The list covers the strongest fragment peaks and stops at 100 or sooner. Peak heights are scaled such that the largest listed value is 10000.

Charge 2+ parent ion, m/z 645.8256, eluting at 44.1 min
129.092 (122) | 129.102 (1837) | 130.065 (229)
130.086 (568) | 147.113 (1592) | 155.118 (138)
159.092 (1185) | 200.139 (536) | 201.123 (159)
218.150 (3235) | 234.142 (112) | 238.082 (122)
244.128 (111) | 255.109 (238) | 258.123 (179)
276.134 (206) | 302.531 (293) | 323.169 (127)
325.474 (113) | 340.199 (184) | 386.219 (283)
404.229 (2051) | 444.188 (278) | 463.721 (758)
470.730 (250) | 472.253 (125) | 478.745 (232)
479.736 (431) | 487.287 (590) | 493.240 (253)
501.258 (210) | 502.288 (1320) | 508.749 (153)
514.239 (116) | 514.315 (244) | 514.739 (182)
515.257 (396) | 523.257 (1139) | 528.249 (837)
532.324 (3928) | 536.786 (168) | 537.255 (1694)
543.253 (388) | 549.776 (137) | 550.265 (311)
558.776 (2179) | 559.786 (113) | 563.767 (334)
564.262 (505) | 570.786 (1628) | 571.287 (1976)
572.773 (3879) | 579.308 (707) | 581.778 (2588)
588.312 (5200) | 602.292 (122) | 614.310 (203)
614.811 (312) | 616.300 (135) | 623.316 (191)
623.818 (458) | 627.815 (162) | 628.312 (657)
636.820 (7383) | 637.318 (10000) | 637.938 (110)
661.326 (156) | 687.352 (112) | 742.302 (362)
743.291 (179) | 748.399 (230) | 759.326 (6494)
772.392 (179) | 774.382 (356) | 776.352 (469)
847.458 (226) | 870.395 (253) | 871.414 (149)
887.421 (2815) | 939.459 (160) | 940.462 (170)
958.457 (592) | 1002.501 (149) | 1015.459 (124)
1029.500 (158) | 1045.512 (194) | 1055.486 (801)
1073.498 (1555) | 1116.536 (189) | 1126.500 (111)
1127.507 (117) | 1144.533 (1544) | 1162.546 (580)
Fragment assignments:
ion	m/z
y1	147.113
y2	218.150
y3	404.229
y4	532.324
y6	748.399
y8++	502.288
y10++	588.312
b4	444.188
b5	543.253
b7	759.326
b8	887.421
b9	1073.498
b9++	537.255
b10	1144.533
b10++	572.773
y1-H2O	129.102
y1-NH3	130.086
y2-H2O	200.139
y2-NH3	201.123
y3-H2O	386.219
y4-H2O	514.315
y10-H2O++	579.308
b7-NH3	742.302
b8-NH3	870.395
b9-H2O	1055.486
b9-H2O++	528.249
b10-NH3	1127.507
b10-H2O++	563.767
b10-NH3++	564.262
a5	515.257
a9	1045.512
a10	1116.536
parent-H2O++	636.820
parent-NH3++	637.318
int(DK)	244.128
int(WA)	258.123
int(DRVT)	472.253
W immonium	159.092
What it could be:
#1 N[Deamidated]GDRVTDKWAK - confident
Modified residues: deamidation on N1 | Elemental formula: C55H87N17O19 | Theoretical neutral mass: 1289.6364 Da | Backbone bonds with an ion: 8 of 10 | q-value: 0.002 | Measured neutral mass: 1289.637 Da

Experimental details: Sample details: material: cell lysate; treatment: vehicle (DMSO); time: 4 h. Digested with trypsin. Measurements were performed with Orbitrap Fusion as the instrument.